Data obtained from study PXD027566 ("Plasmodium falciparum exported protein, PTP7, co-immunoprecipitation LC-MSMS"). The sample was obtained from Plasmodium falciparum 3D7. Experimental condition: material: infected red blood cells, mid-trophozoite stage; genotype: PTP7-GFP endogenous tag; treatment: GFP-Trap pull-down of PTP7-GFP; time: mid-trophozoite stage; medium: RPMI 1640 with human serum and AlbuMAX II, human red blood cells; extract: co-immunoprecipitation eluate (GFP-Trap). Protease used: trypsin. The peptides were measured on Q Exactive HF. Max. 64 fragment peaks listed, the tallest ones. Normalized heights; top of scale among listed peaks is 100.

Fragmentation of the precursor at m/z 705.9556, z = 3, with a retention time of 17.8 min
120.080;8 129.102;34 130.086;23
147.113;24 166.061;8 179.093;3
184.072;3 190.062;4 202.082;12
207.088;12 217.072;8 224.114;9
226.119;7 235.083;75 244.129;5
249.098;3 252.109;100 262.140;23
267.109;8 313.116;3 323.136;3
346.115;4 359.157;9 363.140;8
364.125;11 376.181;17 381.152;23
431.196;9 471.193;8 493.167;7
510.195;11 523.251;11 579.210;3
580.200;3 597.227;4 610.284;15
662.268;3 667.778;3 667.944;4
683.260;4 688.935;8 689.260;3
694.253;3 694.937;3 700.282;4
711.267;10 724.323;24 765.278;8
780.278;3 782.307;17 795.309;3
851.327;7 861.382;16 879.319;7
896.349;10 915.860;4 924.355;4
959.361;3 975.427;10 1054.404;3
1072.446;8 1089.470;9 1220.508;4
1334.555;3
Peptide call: NHEESNANMNNHNSFNDK
Confidence: very high
Error: -0.5 ppm
Intensity explained: 84%
From protein: Parasite-infected erythrocyte surface protein (PF3D7_0501200, Q8I488)
Measured neutral mass: 2114.845 Da
Labelled peaks:
120.080;8(F immonium) 129.102;34(y1-H2O+) 130.086;23(y1-NH3+)
147.113;24(y1+) 166.061;8(?) 179.093;3(?)
184.072;3(int. SN-H2O) 190.062;4(?) 202.082;12(int. SN)
207.088;12(?) 217.072;8(?) 224.114;9(a2+)
226.119;7(?) 235.083;75(b2-NH3+) 244.129;5(y2-H2O+)
249.098;3(int. HE-H2O) 252.109;100(b2+) 262.140;23(y2+)
267.109;8(int. HE) 313.116;3(?) 323.136;3(?)
346.115;4(?) 359.157;9(y3-NH3+) 363.140;8(b3-H2O+)
364.125;11(b3-NH3+) 376.181;17(y3+) 381.152;23(b3+)
431.196;9(y7++) 471.193;8(?) 493.167;7(b4-NH3+)
510.195;11(b4+) 523.251;11(y4+) 579.210;3(b5-H2O+)
580.200;3(b5-NH3+) 597.227;4(b5+) 610.284;15(y5+)
662.268;3(?) 667.778;3(y11++) 667.944;4(y17+++)
683.260;4(?) 688.935;8(?) 689.260;3(?)
694.253;3(?) 694.937;3(?) 700.282;4(parent-NH3+++)
711.267;10(b6+) 724.323;24(y6+) 765.278;8(b7-NH3+)
780.278;3(?) 782.307;17(b7+) 795.309;3(?)
851.327;7(?) 861.382;16(y7+) 879.319;7(b8-NH3+)
896.349;10(b8+) 915.860;4(?) 924.355;4(?)
959.361;3(?) 975.427;10(y8+) 1054.404;3(?)
1072.446;8(y9-NH3+) 1089.470;9(y9+) 1220.508;4(y10+)
1334.555;3(y11+)